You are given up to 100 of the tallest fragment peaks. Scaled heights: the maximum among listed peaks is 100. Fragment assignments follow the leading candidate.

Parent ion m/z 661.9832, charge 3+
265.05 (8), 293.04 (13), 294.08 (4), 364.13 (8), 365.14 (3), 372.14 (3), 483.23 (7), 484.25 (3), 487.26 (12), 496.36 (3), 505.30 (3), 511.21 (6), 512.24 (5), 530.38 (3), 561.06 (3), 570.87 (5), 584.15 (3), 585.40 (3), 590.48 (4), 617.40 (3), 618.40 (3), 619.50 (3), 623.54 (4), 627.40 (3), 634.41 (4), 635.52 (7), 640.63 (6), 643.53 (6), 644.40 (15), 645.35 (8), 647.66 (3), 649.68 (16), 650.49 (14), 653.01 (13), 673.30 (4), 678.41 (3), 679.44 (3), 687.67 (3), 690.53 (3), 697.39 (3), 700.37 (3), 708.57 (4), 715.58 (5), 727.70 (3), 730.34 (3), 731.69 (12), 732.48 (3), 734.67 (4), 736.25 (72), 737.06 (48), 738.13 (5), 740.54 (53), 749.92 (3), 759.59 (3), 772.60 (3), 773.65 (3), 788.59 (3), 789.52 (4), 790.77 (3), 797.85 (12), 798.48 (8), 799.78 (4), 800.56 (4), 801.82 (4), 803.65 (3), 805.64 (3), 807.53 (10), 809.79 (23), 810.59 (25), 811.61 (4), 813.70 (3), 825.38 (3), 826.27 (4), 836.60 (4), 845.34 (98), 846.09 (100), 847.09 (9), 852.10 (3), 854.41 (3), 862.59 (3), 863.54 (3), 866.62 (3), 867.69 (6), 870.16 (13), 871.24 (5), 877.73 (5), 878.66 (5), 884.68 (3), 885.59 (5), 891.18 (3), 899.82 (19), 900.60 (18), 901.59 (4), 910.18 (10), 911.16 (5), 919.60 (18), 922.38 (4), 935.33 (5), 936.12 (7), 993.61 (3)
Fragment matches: 530.38 = y5, 644.40 = y6 +N, 807.53 = y7 +Y, 922.38 = y8 +D, 740.54 = y13^2, 797.85 = y14^2 +D, 505.30 = b4, 870.16 = b15^2, 919.60 = b16^2 +V, 487.26 = b4-H2O or b8-H2O^2, 645.35 = y6+i
Peptide: EFLDPIEM[+15.9949]ADYNGNLVK
Estimated confidence: 99%
Molecular formula: C88H134N20O30S
Precursor error: -0.9 ppm
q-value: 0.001
Observed mass: 1982.928 Da

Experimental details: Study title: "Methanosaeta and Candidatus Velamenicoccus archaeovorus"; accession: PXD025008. Sample details: run type: fraction series; organism: Methanosaeta and Candidatus Velamenicoccus archaeovorus (enrichment culture); material: cells; medium: methanogenic medium with limonene as carbon source; fraction: gel slice 10. Proteins were digested with trypsin. Instrument: LTQ Orbitrap Velos (fragmentation by CID). Fragment m/z values are accurate only to about 0.5.